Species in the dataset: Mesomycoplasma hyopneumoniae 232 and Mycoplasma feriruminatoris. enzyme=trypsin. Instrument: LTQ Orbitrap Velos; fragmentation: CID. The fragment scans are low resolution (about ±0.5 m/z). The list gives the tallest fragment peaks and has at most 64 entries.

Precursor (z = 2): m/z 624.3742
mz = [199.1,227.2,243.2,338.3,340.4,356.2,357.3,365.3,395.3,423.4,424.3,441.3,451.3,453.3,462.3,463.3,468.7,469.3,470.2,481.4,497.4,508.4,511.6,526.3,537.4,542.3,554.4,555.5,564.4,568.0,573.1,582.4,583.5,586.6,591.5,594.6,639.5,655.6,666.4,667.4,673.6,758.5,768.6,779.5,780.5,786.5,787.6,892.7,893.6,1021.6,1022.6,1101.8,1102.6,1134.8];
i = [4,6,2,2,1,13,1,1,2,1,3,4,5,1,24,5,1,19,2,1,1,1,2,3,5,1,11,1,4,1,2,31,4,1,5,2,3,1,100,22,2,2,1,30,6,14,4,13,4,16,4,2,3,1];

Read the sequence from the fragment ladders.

The precursor at m/z 624.3742, charge 2+, has a neutral mass of 1246.734 Da.

Stepping through the y ions from the C-terminus, beginning from water plus a proton (19.018):
y? 365.3: +346.3 = a gap consistent with C(+57.02) + W
y? 462.3: +97.0 = P
y? 666.4: +204.1 = a gap consistent with F + G, or G + M(+15.99)
y? 779.5: +113.1 = L/I
y? 892.7: +113.2 = L/I
y? 1021.6: +128.9 = E
Remainder from the last y ion to MH+: 226.1 = a gap consistent with E + P, or L/I + L/I

Starting from a proton (1.007), the b series reads from the N-terminus:
b2 227.2: +226.2 = a gap consistent with E + P, or L/I + L/I
b3 356.2: +129.0 = E
b4 469.3: +113.1 = L/I
b5 582.4: +113.1 = L/I
b6 639.5: +57.1 = G
b7 786.5: +147.0 = F
b? 1101.8: +315.3 = a gap consistent with E + W
Last b ion to MH+ minus water: 127.9 = K/Q

Between the cleavages of b 1101.8 and y 365.3, by the precursor mass: 218.4 = a gap consistent with A + F, or A + M(+15.99), or M + S

Putting the steps together: <gap 226.2>ELLGFP<gap 218.4>(K/Q). This is not a full sequence. Leu and Ile weigh the same, so both are written L.

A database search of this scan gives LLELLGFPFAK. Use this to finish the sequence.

226.2: LL, 226.168 by calculation
218.4: FA, 218.106 by calculation
The whole peptide comes to 1246.733 Da, against 1246.734 measured.

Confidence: confident, 99%
Fragment assignments:
y3: 365.3
y4: 462.3
y6: 666.4
y7: 779.5
y8: 892.7
y9: 1021.6
b2: 227.2
b3: 356.2
b4: 469.3
b5: 582.4
b6: 639.5
b7: 786.5
b10: 1101.8
y5-H2O: 591.5
b3-H2O: 338.3
b4-H2O: 451.3
b5-H2O: 564.4
a2: 199.1
a4: 441.3
a5: 554.4
a7: 758.5
b3 isotope: 357.3
y4 isotope: 463.3
b4 isotope: 470.2
b5 isotope: 583.5
y6 isotope: 667.4
y7 isotope: 780.5
b7 isotope: 787.6
y8 isotope: 893.6
y9 isotope: 1022.6